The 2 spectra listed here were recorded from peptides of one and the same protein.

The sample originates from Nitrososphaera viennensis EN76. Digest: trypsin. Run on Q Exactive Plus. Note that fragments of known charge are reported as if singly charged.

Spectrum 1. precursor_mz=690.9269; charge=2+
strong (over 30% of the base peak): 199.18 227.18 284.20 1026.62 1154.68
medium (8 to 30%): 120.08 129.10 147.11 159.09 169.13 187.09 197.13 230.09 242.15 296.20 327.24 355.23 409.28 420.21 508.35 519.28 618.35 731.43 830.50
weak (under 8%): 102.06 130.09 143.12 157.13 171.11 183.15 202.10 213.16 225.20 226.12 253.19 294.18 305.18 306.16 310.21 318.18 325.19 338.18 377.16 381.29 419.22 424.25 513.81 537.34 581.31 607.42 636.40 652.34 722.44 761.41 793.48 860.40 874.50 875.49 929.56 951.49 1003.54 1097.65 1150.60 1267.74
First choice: ILGAPVVLVVDASK, very high, 99%
Identified fragments: [(129.10, "y1-18"), (130.09, "y1-17"), (143.12, "int(LG-28)"), (147.11, "y1"), (169.13, "int(PV-28)"), (171.11, "int(LG)"), (197.13, "int(PV)"), (199.18, "a2"), (213.16, "int(VL)"), (226.12, "int(GAP)"), (227.18, "b2"), (242.15, "int(LGA)"), (284.20, "b3"), (296.20, "int(PVV)"), (305.18, "y3"), (325.19, "int(GAPV)"), (327.24, "a4"), (355.23, "b4"), (409.28, "int(PVVL)"), (420.21, "y4"), (508.35, "int(PVVLV)"), (513.81, "y10^2"), (519.28, "y5"), (607.42, "int(PVVLVV)"), (618.35, "y6"), (731.43, "y7"), (830.50, "y8"), (929.56, "y9"), (1026.62, "y10"), (1097.65, "y11"), (1154.68, "y12")]

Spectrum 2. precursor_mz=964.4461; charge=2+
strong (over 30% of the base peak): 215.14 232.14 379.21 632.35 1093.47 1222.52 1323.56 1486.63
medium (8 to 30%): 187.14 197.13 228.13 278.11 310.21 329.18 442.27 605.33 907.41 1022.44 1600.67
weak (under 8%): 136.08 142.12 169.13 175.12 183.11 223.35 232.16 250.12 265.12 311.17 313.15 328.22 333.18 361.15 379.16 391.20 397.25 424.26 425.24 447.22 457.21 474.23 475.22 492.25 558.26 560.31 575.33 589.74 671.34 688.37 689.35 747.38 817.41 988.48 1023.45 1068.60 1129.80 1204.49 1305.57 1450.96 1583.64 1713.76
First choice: LTLNYTEADC[Carbamidomethyl]DGPVFGR, very high, 99%
Identified fragments: [(136.08, "imm Y"), (175.12, "y1"), (187.14, "a2"), (197.13, "b2-18"), (215.14, "b2"), (228.13, "int(LN)"), (232.14, "y2"), (250.12, "int(NY-28)"), (265.12, "int(YT)"), (278.11, "int(NY)"), (310.21, "b3-18"), (311.17, "int(TLN-18)"), (328.22, "b3"), (329.18, "int(TLN)"), (361.15, "int(NYT-18)"), (379.16, "int(NYT)"), (379.21, "y3"), (391.20, "int(LNY)"), (424.26, "b4-18"), (425.24, "b4-17"), (442.27, "b4"), (492.25, "int(TLNY)"), (575.33, "y5"), (605.33, "b5"), (632.35, "y6"), (688.37, "b6-18"), (689.35, "b6-17"), (747.38, "y7"), (817.41, "b7-18"), (907.41, "y8"), (1022.44, "y9"), (1093.47, "y10"), (1222.52, "y11"), (1323.56, "y12"), (1486.63, "y13"), (1583.64, "y14-17"), (1600.67, "y14"), (1713.76, "y15")]

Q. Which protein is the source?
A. Cobyrinate a,c-diamide synthase (cbiA, A0A060HGA2).

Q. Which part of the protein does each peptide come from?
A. ILGAPVVLVVDASK (114-127), LTLNYTEADCDGPVFGR (373-389).

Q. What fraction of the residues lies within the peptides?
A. 31 out of 464 residues (7%).